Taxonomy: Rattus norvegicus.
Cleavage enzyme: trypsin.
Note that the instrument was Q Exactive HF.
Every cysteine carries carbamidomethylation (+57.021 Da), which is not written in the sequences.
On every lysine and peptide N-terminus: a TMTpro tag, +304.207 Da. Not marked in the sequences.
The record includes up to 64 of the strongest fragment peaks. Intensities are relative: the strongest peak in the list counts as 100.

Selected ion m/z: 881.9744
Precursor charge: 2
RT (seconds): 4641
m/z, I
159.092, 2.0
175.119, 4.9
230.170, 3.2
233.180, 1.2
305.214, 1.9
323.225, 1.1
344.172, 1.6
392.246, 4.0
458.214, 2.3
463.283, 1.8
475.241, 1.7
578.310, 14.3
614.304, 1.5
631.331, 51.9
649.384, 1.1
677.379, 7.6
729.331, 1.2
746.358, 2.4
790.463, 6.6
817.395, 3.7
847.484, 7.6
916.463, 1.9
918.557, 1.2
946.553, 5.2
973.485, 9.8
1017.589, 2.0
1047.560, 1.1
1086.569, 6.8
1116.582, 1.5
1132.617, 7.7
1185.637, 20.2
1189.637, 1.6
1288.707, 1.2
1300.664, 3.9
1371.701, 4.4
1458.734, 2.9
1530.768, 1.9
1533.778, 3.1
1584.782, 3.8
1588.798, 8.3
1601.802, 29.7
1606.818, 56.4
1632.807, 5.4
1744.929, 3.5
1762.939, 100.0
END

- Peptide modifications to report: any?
  No.

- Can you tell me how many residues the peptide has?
  15 amino acid residues.

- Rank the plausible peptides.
  SADVLGVADGVGGWR (almost certain)

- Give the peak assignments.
  159.092 = immonium W | 175.119 = y1 | 305.214 = intact tag | 344.172 = y2-NH3 | 392.246 = b1 | 458.214 = y4-NH3 | 463.283 = b2 | 475.241 = y4 | 578.310 = b3 | 614.304 = y6-NH3 | 631.331 = y6 | 649.384 = a4 | 677.379 = b4 | 729.331 = y7-NH3 | 746.358 = y7 | 790.463 = b5 | 817.395 = y8 | 847.484 = b6 | 916.463 = y9 | 918.557 = a7 | 946.553 = b7 | 973.485 = y10 | 1017.589 = b8 | 1086.569 = y11 | 1132.617 = b9 | 1185.637 = y12 | 1189.637 = b10 | 1288.707 = b11 | 1300.664 = y13 | 1371.701 = y14 | 1762.939 = prec